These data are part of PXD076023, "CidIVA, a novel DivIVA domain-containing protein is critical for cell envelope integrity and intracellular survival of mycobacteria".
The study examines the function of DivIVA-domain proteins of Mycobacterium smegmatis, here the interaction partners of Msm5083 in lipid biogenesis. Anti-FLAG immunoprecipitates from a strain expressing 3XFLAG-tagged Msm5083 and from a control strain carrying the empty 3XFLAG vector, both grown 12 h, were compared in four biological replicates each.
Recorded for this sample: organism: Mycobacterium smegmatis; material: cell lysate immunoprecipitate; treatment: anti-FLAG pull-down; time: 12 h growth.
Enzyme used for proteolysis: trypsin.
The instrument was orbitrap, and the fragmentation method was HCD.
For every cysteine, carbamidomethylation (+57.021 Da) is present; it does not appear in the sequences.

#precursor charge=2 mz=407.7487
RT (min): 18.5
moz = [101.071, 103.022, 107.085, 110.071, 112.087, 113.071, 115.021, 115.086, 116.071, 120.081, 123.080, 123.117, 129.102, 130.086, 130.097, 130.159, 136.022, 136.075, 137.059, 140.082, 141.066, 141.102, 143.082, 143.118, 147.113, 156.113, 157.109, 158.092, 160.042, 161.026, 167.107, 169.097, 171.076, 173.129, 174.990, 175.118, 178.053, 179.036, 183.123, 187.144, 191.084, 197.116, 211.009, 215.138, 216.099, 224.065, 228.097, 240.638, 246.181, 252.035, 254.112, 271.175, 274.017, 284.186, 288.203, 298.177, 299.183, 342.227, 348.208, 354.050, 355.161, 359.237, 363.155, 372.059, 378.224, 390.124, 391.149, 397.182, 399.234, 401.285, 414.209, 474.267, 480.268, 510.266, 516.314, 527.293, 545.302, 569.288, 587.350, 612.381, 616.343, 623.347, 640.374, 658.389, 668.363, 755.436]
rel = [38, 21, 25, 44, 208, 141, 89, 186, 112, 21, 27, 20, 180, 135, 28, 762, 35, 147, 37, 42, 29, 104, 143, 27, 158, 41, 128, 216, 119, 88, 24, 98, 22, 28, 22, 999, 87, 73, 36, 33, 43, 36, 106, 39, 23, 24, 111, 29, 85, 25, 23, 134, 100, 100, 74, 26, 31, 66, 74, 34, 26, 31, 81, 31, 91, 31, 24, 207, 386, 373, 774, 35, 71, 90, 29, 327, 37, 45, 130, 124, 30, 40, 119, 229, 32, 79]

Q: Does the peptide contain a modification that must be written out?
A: No, none to report.

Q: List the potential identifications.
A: RAADLIR (0.98)

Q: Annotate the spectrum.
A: [(175.118, "y1 +R"), (288.203, "y2 +I"), (401.285, "y3 +L"), (516.314, "y4 +D"), (587.350, "y5 +A"), (658.389, "y6 +A"), (299.183, "b3 +RAA"), (414.209, "b4 +D"), (527.293, "b5 +L"), (640.374, "b6 +I"), (157.109, "y1-H2O"), (158.092, "y1-NH3"), (271.175, "y2-NH3"), (397.182, "b4-NH3"), (510.266, "b5-NH3"), (623.347, "b6-NH3"), (612.381, "a6"), (399.234, "precursor-NH3²⁺"), (115.086, "int AA-CO"), (143.082, "int AA"), (112.087, "R-NH3 immonium")]

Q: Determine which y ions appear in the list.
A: y1, y2, y3, y4, y5 and y6.